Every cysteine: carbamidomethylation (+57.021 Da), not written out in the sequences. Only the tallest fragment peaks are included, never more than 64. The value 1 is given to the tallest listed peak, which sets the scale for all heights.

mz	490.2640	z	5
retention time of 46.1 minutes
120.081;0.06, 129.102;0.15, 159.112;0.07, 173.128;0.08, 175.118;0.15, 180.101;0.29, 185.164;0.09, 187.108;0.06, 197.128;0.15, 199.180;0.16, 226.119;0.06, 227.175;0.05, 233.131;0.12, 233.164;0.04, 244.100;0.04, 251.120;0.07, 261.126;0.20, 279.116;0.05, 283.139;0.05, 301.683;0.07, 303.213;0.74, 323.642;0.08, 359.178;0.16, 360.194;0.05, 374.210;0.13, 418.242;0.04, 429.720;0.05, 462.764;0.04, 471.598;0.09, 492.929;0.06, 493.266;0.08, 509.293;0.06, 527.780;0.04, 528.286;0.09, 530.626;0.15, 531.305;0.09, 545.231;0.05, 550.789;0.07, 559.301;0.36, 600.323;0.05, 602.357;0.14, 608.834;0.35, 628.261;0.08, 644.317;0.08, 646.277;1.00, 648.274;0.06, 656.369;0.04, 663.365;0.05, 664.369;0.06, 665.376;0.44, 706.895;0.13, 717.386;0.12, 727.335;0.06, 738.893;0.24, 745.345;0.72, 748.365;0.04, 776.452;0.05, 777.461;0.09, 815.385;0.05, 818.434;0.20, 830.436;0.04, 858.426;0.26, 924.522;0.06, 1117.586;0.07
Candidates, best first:
1. TERGSDVIIM[Oxidation]LVGNKTDLADKR | 0.99
PTMs: oxidation on M10
Chemical formula: C102H179N31O36S
Calculated monoisotopic mass: 2446.2850 Da
Precursor error: -0.6 ppm
Bond coverage: 13 of 21
Residues the ladder does not order: T1-D6, G13-K15, L18-A19
Matched peaks:
175.12: y1+
199.18: int(II-CO)
227.18: int(II)
233.13: int(IM[Oxidation]-CO)
261.13: int(IM[Oxidation])
301.68: y5++
303.21: y2+
323.64: b6++
360.19: int(M[Oxidation]LV)
374.21: int(IIM[Oxidation])
418.24: y3+
429.72: b8++
492.93: y13+++
493.27: y13+++ iso1
530.63: y14+++
550.79: y10-NH3++
559.30: y10++
600.32: y11-NH3++
602.36: y5+
608.83: y11++
628.26: b6-H2O+
646.28: b6+
656.37: y12-H2O++
665.38: y12++
706.90: y13-CH4SO++
717.39: y6+
727.34: b7-H2O+
738.89: y13++
745.35: b7+
818.43: y7+
830.44: a8+
858.43: b8+
1117.59: y10+

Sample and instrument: The origin of the sample is Homo sapiens. The enzyme used for digestion was trypsin. Fragmentation was done with HCD.